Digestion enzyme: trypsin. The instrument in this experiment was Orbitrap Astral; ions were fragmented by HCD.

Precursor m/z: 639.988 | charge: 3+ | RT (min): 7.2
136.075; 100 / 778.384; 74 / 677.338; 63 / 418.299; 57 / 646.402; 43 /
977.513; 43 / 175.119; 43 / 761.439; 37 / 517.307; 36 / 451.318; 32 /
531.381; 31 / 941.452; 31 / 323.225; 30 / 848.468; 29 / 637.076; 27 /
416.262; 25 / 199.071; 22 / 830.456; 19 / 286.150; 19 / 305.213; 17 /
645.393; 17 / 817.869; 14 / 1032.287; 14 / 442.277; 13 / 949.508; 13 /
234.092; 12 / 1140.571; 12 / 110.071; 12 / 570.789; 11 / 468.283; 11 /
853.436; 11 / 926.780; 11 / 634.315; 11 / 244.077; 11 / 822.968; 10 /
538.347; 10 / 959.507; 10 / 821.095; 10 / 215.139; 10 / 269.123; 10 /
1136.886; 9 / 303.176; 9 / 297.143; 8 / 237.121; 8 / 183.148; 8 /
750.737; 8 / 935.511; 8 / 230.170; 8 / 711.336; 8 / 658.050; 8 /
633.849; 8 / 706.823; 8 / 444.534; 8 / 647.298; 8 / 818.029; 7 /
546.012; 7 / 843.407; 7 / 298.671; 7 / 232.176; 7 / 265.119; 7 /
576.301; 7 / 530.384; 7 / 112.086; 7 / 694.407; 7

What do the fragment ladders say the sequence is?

The precursor m/z of 639.988 at charge 3+ translates to a neutral mass of 1916.942 Da.

The y series goes from the C-terminus, and its starting value is water plus a proton (19.018):
y1 175.119: +156.101 = R
y2 303.176: +128.057 = Q
y3 416.262: +113.086 = L/I
y4 517.307: +101.045 = T
y5 677.338: +160.031 = C(+57.02)
y6 778.384: +101.046 = T
y7 941.452: +163.068 = Y
Last y ion to whole peptide (MH+): 976.50 = a gap, left open

With a proton (1.007) as the starting point, the b ladder from the N-terminus reads:
b1 418.299: +417.292 = L/I with the terminal +304.21
b2 531.381: +113.082 = L/I
b3 646.402: +115.021 = D
b4 761.439: +115.037 = D
b5 848.468: +87.029 = S
b6 977.513: +129.045 = E
b7 1140.571: +163.058 = Y

The matching sequence is (tmtpro)-LLDDSEYTC(cam)TIQR, which has a calculated mass of 1916.947 Da. These steps cannot tell L from I.

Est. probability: 99%
Marked peaks:
112.086 immonium R-NH3
136.075 immonium Y
175.119 y(1)
215.139 int(TI)
237.121 int(YT-CO)
265.119 int(YT)
286.150 y(2)-NH3
303.176 y(2)
305.213 cleaved tag
416.262 y(3)
418.299 b(1)
517.307 y(4)
531.381 b(2)
634.315 parent-NH3 3+
646.402 b(3)
677.338 y(5)
761.439 b(4)
778.384 y(6)
830.456 b(5)-H2O
848.468 b(5)
941.452 y(7)
949.508 a(6)
959.507 b(6)-H2O
977.513 b(6)
1140.571 b(7)